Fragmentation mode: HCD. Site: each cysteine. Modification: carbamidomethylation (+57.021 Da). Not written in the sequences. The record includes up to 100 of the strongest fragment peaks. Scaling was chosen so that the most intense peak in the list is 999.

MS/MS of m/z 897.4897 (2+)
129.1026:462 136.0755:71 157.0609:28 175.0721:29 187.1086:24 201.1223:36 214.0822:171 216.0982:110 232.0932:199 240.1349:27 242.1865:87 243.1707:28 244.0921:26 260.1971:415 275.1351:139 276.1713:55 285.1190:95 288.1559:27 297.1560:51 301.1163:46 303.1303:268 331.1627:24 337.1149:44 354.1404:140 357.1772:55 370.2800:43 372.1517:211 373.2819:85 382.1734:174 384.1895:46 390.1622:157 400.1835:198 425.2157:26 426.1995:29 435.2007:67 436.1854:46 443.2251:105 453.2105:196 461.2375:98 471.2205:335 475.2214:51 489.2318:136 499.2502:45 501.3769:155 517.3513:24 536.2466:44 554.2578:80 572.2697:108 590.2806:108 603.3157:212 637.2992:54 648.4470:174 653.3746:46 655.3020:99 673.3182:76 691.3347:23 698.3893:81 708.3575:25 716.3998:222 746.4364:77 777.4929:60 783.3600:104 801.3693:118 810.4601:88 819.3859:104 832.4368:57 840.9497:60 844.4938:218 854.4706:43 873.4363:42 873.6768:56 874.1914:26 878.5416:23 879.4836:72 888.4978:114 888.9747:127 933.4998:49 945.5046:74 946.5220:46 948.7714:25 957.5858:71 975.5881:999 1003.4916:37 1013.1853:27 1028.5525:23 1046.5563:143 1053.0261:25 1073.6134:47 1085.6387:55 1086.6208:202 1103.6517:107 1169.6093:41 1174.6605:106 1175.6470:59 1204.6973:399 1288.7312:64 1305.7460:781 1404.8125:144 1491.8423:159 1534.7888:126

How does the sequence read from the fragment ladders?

Since the precursor at m/z 897.4897 has charge 2+, its neutral mass is 1792.965 Da.

y ladder (C-terminus first), start = water + proton (19.018):
y2 260.1971: +241.1793 = possibly K + L/I
y3 373.2819: +113.0848 = L/I
y4 501.3769: +128.0950 = K
y5 648.4470: +147.0701 = F
y6 777.4929: +129.0459 = E
y7 878.5416: +101.0487 = T
y8 975.5881: +97.0465 = P
y9 1103.6517: +128.0636 = Q
y10 1204.6973: +101.0456 = T
y11 1305.7460: +101.0487 = T
y12 1404.8125: +99.0665 = V
y13 1491.8423: +87.0298 = S
From the last y ion to the whole peptide (MH+): 302.13 = a gap that this step does not resolve

b series, N-terminal residue first, counted from a proton (1.007):
b2 175.0721: +174.0648 = maybe S + S
b3 232.0932: +57.0211 = G
b4 303.1303: +71.0371 = A
b5 390.1622: +87.0319 = S
b6 489.2318: +99.0696 = V
b7 590.2806: +101.0488 = T
b8 691.3347: +101.0541 = T
b9 819.3859: +128.0512 = Q
b ion 1534.7888: +715.4029 = a gap that this step does not resolve
(MH+ - H2O) less the final b ion: 241.17 = possibly K + L/I

Together the steps give <gap 174.0648>GASVTTQPTEFKL<gap 241.1793>, with each open stretch written as its mass. L is written for L/I.

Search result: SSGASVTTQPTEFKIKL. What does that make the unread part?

174.0648 Da is SS, whose residues add up to 174.064.
241.1793 Da is KL, whose residues add up to 241.179.
Whole peptide: calculated 1792.957 Da, measured 1792.965.

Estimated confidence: 0.99
What each peak is: 260.20 = y2+ | 373.28 = y3+ | 501.38 = y4+ | 648.45 = y5+ | 777.49 = y6+ | 878.54 = y7+ | 975.59 = y8+ | 1103.65 = y9+ | 1204.70 = y10+ | 1305.75 = y11+ | 653.37 = y11++ | 1404.81 = y12+ | 1491.84 = y13+ | 746.44 = y13++ | 810.46 = y15++ | 175.07 = b2+ | 232.09 = b3+ | 303.13 = b4+ | 390.16 = b5+ | 489.23 = b6+ | 590.28 = b7+ | 691.33 = b8+ | 819.39 = b9+ | 1534.79 = b15+ | 242.19 = y2-H2O+ | 243.17 = y2-NH3+ | 957.59 = y8-H2O+ | 1085.64 = y9-H2O+ | 1086.62 = y9-NH3+ | 1288.73 = y11-NH3+ | 157.06 = b2-H2O+ | 214.08 = b3-H2O+ | 285.12 = b4-H2O+ | 372.15 = b5-H2O+ | 471.22 = b6-H2O+ | 572.27 = b7-H2O+ | 673.32 = b8-H2O+ | 801.37 = b9-H2O+ | 275.14 = a4+ | 461.24 = a6+ | 888.97 = precursor-NH3++ | 187.11 = internal SV | 201.12 = internal VT | 216.10 = internal SGA | 276.17 = internal FK | 288.16 = internal SVT | 331.16 = internal TTQ | 370.28 = internal KIK | 475.22 = internal PTEF | 517.35 = internal FKIK | 603.32 = internal PTEFK | 716.40 = internal PTEFKI